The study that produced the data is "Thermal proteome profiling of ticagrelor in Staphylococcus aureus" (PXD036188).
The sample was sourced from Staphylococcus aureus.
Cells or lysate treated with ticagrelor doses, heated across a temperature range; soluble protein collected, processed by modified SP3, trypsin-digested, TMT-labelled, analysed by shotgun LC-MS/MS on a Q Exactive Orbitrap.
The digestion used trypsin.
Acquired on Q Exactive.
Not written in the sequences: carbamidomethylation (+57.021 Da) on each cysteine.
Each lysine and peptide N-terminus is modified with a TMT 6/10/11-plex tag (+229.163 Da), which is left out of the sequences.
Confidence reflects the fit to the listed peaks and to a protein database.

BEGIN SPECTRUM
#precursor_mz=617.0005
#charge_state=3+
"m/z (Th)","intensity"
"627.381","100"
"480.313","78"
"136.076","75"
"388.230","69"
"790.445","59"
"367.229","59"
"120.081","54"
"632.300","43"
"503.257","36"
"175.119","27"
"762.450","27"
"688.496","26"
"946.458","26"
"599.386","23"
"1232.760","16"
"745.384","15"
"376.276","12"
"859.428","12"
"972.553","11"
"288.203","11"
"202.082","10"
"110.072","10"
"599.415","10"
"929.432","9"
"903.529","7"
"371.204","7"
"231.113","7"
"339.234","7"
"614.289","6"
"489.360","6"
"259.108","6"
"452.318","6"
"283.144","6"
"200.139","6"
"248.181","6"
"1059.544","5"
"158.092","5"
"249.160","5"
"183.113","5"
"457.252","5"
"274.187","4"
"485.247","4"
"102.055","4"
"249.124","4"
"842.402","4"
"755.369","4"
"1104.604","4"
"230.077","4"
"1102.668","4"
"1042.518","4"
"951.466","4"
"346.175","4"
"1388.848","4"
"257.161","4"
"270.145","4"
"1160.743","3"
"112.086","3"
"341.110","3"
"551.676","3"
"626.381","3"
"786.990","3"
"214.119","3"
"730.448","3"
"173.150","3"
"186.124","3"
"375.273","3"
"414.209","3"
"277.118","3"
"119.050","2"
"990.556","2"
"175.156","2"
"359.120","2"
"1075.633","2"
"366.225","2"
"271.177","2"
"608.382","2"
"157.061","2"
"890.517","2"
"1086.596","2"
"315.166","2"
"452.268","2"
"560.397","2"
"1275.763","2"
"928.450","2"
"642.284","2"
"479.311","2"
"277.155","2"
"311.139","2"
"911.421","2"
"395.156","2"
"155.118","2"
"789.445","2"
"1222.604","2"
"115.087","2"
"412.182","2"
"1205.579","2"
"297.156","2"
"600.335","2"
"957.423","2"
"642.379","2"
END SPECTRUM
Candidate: HIFYLSNIEN[Deamidated]NVR, probability 99%
Bonds covered: 12 of 12
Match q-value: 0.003
Neutral mass: 1847.980 Da
Residues whose order the peaks leave open: none
Interpreted peaks: 175.119 [y(1)] | 274.187 [y(2)] | 388.230 [y(3)] | 503.257 [y(4)] | 632.300 [y(5)] | 745.384 [y(6)] | 859.428 [y(7)] | 946.458 [y(8)] | 1059.544 [y(9)] | 1222.604 [y(10)] | 367.229 [b(1)] | 480.313 [b(2)] | 627.381 [b(3)] | 790.445 [b(4)] | 903.529 [b(5)] | 452.268 [b(5)^2] | 990.556 [b(6)] | 1104.604 [b(7)] | 158.092 [y(1)-NH3] | 257.161 [y(2)-NH3] | 371.204 [y(3)-NH3] | 485.247 [y(4)-H2O] | 614.289 [y(5)-H2O] | 842.402 [y(7)-NH3] | 928.450 [y(8)-H2O] | 929.432 [y(8)-NH3] | 1042.518 [y(9)-NH3] | 1205.579 [y(10)-NH3] | 972.553 [b(6)-H2O] | 1086.596 [b(7)-H2O] | 339.234 [a(1)] | 452.318 [a(2)] | 599.386 [a(3)] | 762.450 [a(4)] | 186.124 [internal-NV-CO] | 202.082 [internal-SN] | 214.119 [internal-NV] | 230.077 [internal-N[Deamidated]N] | 249.160 [internal-YL-CO] | 277.155 [internal-YL] | 283.144 [internal-FY-CO] | 297.156 [internal-LSN-H2O] | 311.139 [internal-FY] | 315.166 [internal-LSN] | 341.110 [internal-EN[Deamidated]N-H2O] | 359.120 [internal-EN[Deamidated]N] | 102.055 [E immonium] | 110.072 [H immonium] | 112.086 [R-NH3 immonium] | 120.081 [F immonium] | 136.076 [Y immonium]